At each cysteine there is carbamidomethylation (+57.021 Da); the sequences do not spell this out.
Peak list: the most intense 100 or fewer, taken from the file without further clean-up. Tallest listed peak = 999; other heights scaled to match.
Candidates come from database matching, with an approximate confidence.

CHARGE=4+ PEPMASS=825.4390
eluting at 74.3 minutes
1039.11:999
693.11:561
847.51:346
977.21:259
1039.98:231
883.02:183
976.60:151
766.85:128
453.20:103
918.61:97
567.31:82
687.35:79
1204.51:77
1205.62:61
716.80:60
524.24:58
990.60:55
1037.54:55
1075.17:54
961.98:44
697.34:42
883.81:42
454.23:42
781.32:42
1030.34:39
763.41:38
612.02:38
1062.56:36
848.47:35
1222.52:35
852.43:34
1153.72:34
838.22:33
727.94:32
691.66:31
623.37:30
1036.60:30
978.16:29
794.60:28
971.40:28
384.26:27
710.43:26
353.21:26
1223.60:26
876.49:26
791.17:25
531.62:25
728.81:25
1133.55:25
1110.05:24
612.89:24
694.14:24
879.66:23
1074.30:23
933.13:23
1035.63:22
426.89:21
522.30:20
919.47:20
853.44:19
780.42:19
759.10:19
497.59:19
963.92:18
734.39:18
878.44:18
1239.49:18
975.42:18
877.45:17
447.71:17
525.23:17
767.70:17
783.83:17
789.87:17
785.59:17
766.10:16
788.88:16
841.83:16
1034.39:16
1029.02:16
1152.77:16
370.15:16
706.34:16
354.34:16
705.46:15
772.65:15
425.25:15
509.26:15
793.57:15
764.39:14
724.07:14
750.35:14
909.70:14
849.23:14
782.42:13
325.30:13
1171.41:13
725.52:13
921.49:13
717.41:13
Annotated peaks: b(4)-H2O 353.21, y(22)³⁺ 693.11, y(17)²⁺ 847.51, b(11)-H2O 876.49, b(11)-H2O 13C 877.45, y(18)²⁺ or y(29)³⁺ 883.02, y(19)²⁺ 918.61, y(33)³⁺ 977.21, y(21)²⁺ 990.60, y(22)²⁺ or y(35)³⁺ 1039.11, y(24)²⁺ 1110.05, y(25)²⁺ 1153.72
Best match: LASVPAGGAVAVSAAPGSAAPAAGSAPAAAEEK[Label:13C(6)15N(2)]K[Label:13C(6)15N(2)]DEK[Label:13C(6)15N(2)] [0.90]
Modified residues: a heavy SILAC label on K33, a heavy SILAC label on K34 and a heavy SILAC label on K37; Mass error: +0.1 ppm; Backbone bonds with an ion: 7 of 36; From protein: Large ribosomal subunit protein P2 (RPLP2, P05387); Species: Homo sapiens; Residues whose order the peaks leave open: L1-V4, P5-V12, G17-S18, P21-K37

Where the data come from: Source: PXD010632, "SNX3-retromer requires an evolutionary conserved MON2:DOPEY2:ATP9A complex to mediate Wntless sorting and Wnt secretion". The sample originates from Homo sapiens. Sample conditions: strain: RPE-1; material: cell lysate; extract: GFP nanotrap immunoprecipitation; silac channels: GFP (light), GFP-SNX3 (medium), GFP-SNX12 (heavy). The protease here was trypsin. The instrument in this experiment was LTQ Orbitrap Velos; ions were fragmented by CID. The fragment scans are low resolution (about ±0.5 m/z).